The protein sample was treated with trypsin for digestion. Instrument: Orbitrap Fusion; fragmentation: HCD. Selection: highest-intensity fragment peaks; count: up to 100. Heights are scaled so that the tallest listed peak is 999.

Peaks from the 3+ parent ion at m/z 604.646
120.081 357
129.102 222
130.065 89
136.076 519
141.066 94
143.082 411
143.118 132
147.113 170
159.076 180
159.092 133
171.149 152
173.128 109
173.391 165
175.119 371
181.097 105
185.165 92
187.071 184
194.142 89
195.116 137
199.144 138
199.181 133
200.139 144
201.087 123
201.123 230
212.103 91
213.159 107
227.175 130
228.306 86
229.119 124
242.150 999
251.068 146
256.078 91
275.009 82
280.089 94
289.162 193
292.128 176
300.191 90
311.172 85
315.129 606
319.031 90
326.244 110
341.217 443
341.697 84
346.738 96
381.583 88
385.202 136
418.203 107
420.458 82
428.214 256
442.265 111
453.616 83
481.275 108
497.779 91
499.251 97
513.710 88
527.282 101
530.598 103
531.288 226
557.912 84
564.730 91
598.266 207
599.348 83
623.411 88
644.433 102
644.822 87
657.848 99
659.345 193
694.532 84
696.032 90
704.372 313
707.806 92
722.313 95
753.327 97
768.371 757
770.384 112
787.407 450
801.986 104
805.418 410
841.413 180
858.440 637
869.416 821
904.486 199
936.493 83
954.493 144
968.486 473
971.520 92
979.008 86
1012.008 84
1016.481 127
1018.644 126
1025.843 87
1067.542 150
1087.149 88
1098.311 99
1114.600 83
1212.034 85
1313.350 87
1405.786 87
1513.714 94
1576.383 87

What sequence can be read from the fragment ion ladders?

The precursor at m/z 604.646, charge 3+, has a neutral mass of 1810.916 Da.

With water plus a proton (19.018) as the starting point, the y ladder from the C-terminus reads:
y1 175.119: +156.101 = R
y2 289.162: +114.043 = N
y3 418.203: +129.041 = E
y4 531.288: +113.085 = L/I
y5 659.345: +128.057 = Q
y6 787.407: +128.062 = Q
y7 858.440: +71.033 = A
y8 971.520: +113.080 = L/I
From the last y ion to the intact peptide (MH+): 840.40 = residues not identified by this step

Reading from the N-terminal end, the b series starts at a proton (1.007):
b 187.071: +186.064 = a gap that could be W, or A + D, or E + G
b 315.129: +128.058 = Q
b 428.214: +113.085 = L/I
b 527.282: +99.068 = V
b 841.413: +314.131 = a gap that could be Q + W
b 954.493: +113.080 = L/I

The steps fix [186.064 Da]QLV[314.131 Da]LAQQLENR, where a mass stands for residues that they leave open. Each L may be isoleucine.

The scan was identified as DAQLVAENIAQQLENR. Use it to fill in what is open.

DA accounts for the 186.064 gap (calc. 186.064).
AEN accounts for the 314.131 gap (calc. 314.123).
Calculated mass 1810.917 Da; observed 1810.916 Da.

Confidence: 99%
Marked peaks:
m/z 858.440: y7
m/z 315.129: b3
m/z 787.407: y6
m/z 341.217: internal QLV
m/z 175.119: y1
m/z 428.214: b4
m/z 531.288: y4
m/z 289.162: y2
m/z 659.345: y5
m/z 187.071: b2
m/z 159.076: a2
m/z 841.413: b8
m/z 954.493: b9
m/z 385.202: y6-H2O++
m/z 770.384: y6-NH3
m/z 418.203: y3
m/z 527.282: b5
m/z 499.251: internal QQLE
m/z 971.520: y8